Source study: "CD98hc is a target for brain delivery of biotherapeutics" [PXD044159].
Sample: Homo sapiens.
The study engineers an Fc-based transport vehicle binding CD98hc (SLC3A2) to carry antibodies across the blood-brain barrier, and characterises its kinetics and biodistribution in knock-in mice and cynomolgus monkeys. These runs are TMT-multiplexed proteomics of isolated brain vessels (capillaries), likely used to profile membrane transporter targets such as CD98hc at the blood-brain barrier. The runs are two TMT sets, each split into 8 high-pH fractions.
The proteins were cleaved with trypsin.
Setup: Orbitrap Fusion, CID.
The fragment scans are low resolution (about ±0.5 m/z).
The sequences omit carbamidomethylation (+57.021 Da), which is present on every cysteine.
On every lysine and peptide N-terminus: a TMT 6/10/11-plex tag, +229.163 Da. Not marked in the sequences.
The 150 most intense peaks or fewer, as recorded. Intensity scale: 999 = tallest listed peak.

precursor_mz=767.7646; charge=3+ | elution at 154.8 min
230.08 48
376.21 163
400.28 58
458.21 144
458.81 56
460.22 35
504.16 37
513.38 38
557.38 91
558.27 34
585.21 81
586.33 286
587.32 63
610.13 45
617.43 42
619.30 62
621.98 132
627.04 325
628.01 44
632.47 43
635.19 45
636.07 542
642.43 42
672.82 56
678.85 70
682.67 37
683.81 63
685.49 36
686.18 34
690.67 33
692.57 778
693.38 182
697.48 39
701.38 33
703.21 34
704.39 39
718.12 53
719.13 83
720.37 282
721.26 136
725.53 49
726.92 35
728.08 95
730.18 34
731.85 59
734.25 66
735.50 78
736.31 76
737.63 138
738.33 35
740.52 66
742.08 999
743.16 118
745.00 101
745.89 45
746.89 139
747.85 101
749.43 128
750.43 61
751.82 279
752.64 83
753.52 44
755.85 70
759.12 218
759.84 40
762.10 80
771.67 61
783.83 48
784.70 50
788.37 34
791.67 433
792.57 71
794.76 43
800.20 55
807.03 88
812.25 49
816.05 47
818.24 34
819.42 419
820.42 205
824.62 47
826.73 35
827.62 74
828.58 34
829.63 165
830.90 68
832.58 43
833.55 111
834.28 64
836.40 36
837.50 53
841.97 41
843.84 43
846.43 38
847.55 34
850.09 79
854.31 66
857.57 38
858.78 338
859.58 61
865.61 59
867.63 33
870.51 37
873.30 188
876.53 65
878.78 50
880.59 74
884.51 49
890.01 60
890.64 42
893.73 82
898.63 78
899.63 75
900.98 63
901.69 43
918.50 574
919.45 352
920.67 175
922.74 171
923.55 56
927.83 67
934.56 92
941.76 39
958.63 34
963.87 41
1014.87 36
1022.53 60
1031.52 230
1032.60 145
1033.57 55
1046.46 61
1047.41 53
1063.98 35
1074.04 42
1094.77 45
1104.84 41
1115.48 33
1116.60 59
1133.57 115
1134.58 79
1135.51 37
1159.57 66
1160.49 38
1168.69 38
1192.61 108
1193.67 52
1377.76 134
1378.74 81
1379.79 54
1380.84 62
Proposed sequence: LQDYPSLSHLVVYVPSVR [firm]
Chemical formula: C104[13C]4H170N25[15N]O29
Theoretical neutral mass: 2300.2732 Da
Precursor error: -0.5 ppm
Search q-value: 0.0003
Protein: GPI inositol-deacylase (PGAP1, Q75T13)
Protein positions: 430-447
Organism: Homo sapiens
Residues the ladder does not order: L1-D3, S6-L7, P15-R18
Marked peaks: y4 (458.21), y5 (557.38), y6 (720.37), y7 (819.42), y8 (918.50), y9 (1031.52), y10 (1168.69), y10^2 (585.21), y15^2 (858.78), b3 (586.33), b4 (749.43), b5 (846.43), b7 (1046.46), b8 (1133.57), b9^2 (636.07), b10^2 (692.57), b11^2 (742.08), b12^2 (791.67), b13^2 (873.30), b14^2 (922.74), b9-H2O^2 (627.04), precursor-H2O^3 (762.10), b3 13C (587.32), y6 13C (721.26), b4 13C (750.43), y7 13C (820.42), y8 13C (919.45), y9 13C (1032.60), b8 13C (1134.58)